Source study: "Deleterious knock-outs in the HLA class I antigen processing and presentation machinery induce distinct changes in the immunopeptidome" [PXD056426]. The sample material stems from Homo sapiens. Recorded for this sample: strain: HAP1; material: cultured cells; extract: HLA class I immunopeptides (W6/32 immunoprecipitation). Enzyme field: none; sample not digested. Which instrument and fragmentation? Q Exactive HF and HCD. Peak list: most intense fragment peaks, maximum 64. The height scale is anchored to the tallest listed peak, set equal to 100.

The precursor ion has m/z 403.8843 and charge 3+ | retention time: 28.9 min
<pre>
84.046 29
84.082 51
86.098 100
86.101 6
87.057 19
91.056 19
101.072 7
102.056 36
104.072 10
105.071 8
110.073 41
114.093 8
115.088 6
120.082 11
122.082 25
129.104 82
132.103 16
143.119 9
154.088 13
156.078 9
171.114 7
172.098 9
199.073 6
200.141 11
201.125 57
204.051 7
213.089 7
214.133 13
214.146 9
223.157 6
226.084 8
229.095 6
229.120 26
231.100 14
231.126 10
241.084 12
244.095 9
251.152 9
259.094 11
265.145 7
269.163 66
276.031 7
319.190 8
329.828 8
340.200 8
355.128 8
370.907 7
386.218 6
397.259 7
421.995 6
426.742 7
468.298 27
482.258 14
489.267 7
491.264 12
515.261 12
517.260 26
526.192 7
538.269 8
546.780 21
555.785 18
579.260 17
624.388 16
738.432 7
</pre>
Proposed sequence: VEENNGVAKHI - near certain
Elemental formula: C51H84N16O18
Monoisotopic mass: 1208.6149 Da
Bonds covered: 9 of 10
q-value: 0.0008
Protein's organism: Homo sapiens
Measured neutral mass: 1208.631 Da
Stretches of unproven order: G6-V7
Peak annotations: 132.103: y1 | 269.163: y2 | 397.259: y3 | 468.298: y4 | 624.388: y6 | 738.432: y7 | 426.742: y8++ | 491.264: y9++ | 555.785: y10++ | 229.120: b2 | 114.093: y1-H2O | 251.152: y2-H2O | 482.258: y9-H2O++ | 546.780: y10-H2O++ | 201.125: a2 | 143.119: int(VA-CO) | 171.114: int(VA) | 200.141: int(AK) | 226.084: int(EN-H2O) | 229.095: int(NN) | 231.100: int(EE-CO) | 241.084: int(EE-H2O) | 244.095: int(EN) | 259.094: int(EE) | 84.046: immonium E-H2O | 84.082: immonium K-NH3 | 86.098: immonium L/I | 87.057: immonium N | 102.056: immonium E | 110.073: immonium H